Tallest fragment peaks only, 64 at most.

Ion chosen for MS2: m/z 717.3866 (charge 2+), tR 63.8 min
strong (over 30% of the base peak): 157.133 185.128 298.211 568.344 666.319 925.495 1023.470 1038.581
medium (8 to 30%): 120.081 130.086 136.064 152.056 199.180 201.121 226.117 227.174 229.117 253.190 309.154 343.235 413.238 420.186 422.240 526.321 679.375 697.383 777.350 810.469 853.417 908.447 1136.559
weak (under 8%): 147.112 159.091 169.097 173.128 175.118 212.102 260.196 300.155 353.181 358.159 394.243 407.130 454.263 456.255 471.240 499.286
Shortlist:
- IAILDIEPQT(ph)LK (99%)
Calculated monoisotopic mass: 1432.7578 Da; Explained intensity: 78%; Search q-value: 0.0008; Species: Homo sapiens; Measured neutral mass: 1432.759 Da
Ions assigned: b2 = 185.13, y5 = 666.32, y5-H3PO4 = 568.34, y8-H3PO4 = 925.50, b3 = 298.21, y9-H3PO4 = 1038.58, a2 = 157.13, y8 = 1023.47, internal IL-CO = 199.18, y7 = 908.45, y3-H3PO4 = 343.24, y6-H2O = 777.35, internal AILD = 413.24, y9 = 1136.56, y7-H3PO4 = 810.47, y6-H3PO4 = 697.38, internal IL = 227.17, b5 = 526.32, internal PQ = 226.12, y1-NH3 = 130.09, internal LD-CO = 201.12, internal LD = 229.12, y1 = 147.11, internal PQT(ph) = 407.13, internal LDIE = 471.24, internal DIE = 358.16, y2 = 260.20

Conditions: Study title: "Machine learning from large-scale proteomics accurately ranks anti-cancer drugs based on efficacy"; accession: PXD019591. Sample organism: Homo sapiens. Experimental condition: material: cancer cell line. Proteins were proteolysed with trypsin. Mass spectrometer: Q Exactive Plus.